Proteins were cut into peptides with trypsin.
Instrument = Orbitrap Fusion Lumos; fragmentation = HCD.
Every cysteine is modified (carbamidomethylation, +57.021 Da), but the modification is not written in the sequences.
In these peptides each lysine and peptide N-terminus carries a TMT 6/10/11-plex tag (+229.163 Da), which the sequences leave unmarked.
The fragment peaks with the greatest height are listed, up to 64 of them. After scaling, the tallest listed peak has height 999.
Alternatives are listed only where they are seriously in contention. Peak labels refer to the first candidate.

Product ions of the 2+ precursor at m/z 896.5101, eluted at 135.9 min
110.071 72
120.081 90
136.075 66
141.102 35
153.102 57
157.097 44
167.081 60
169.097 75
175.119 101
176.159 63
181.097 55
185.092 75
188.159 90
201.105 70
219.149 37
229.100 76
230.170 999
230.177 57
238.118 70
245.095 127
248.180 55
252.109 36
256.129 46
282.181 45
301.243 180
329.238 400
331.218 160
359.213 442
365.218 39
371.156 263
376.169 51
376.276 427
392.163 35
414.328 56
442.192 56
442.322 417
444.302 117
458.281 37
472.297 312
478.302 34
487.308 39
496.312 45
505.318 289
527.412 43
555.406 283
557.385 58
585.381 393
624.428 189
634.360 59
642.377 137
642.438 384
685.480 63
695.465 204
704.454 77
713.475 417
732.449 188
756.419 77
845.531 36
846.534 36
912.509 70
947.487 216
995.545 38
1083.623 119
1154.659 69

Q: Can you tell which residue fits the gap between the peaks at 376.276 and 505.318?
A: Difference 129.042, in line with glutamate (E) (residue mass 129.043).

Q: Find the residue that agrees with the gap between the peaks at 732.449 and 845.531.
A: A difference of 113.082 is observed; it matches leucine or isoleucine (L/I), residue mass 113.084.

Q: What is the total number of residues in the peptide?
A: 11 residues long.

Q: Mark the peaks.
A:
120.081 → imm F
230.170 → cleaved tag
331.218 → a1
359.213 → b1
376.276 → y1
444.302 → a2
472.297 → b2
487.308 → y2-H2O
505.318 → y2
557.385 → a3
585.381 → b3
634.360 → y3
704.454 → a4
732.449 → b4
845.531 → b5
846.534 → b5 iso1
947.487 → y6

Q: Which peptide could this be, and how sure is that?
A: EILFIPSEEEK
Estimated probability: 99%

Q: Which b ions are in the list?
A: b1, b2, b3, b4 and b5.

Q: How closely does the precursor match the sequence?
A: The error is -0.8 ppm, given a calculated m/z of 896.5109.